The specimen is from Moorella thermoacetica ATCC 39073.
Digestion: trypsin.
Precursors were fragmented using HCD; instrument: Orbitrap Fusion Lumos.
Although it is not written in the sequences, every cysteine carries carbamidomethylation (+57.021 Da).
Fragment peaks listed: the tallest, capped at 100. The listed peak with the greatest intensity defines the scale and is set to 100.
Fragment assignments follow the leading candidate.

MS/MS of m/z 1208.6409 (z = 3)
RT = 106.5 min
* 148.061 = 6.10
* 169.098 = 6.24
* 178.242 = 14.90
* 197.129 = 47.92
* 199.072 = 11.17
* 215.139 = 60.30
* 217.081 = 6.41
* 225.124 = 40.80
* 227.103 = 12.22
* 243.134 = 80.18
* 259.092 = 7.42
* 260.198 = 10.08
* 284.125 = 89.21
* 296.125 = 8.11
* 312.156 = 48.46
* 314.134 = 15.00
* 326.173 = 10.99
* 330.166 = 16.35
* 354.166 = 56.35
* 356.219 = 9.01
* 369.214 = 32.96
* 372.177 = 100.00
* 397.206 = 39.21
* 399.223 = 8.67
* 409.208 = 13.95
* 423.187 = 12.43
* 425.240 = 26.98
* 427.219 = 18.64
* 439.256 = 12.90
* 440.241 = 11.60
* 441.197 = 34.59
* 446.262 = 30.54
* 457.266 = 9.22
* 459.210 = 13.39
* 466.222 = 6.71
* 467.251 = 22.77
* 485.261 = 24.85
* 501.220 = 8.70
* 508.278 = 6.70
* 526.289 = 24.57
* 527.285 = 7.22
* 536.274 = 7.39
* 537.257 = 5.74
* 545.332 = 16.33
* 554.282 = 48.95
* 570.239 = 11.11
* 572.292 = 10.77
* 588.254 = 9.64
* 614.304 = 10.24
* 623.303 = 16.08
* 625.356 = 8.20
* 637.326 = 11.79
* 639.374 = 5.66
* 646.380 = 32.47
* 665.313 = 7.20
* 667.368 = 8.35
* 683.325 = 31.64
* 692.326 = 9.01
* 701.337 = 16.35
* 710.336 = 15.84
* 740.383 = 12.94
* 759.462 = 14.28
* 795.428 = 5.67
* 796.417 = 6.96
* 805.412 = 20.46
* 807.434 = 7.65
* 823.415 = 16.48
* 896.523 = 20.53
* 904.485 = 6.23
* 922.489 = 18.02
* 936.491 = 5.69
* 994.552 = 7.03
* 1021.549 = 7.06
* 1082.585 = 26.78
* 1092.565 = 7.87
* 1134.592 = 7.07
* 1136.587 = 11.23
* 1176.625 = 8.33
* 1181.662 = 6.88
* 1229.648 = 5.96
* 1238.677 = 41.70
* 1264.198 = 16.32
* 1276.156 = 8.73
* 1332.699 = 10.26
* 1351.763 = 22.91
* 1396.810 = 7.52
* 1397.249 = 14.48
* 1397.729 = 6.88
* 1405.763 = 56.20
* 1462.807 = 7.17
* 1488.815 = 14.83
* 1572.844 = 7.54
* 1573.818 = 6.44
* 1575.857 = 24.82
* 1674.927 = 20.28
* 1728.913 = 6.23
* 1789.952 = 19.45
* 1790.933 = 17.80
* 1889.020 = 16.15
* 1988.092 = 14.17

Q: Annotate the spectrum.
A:
- 372.177: b3
- 284.125: internal PAD
- 243.134: b2
- 215.139: a2
- 354.166: b3-H2O
- 1405.763: y27^2
- 312.156: internal IES-H2O
- 1238.677: y12
- 225.124: b2-H2O
- 369.214: internal SLPA
- 646.380: y6
- 683.325: b6-H2O
- 446.262: y4
- 1082.585: y10
- 485.261: b4
- 1575.857: y15
- 526.289: internal PESIV
- 1351.763: y13
- 467.251: b4-H2O
- 896.523: y8
- 1674.927: y16
- 1789.952: y17
- 427.219: internal ESLP
- 330.166: internal IES
- 701.337: b6
- 545.332: y5
- 1264.198: y24^2
- 1889.020: y18
- 623.303: internal PADLPE
- 314.134: internal PES
- 1488.815: y14
- 1397.249: y27-NH3^2
- 759.462: y7
- 1988.092: y19
- 459.210: internal EIES
- 227.103: internal PE
- 199.072: internal ES-H2O
- 326.173: internal DLP
- 614.304: b5
- 260.198: y2
- 457.266: a4
- 356.219: internal IEI
- 399.223: internal VGEI
- 625.356: internal PESIVV
- 296.125: internal PES-H2O
- 994.552: y19^2
- 796.417: b7-H2O
- 1181.662: y11
- 217.081: internal ES
- 169.098: internal PA
- 936.491: y18-NH3^2

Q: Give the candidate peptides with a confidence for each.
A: EIEIESLPADLPESIVVDVSHLGVGEHLTVGEIK [0.99]

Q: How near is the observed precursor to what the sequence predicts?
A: The calculated m/z comes out at 1208.6400, for an error of +0.7 ppm.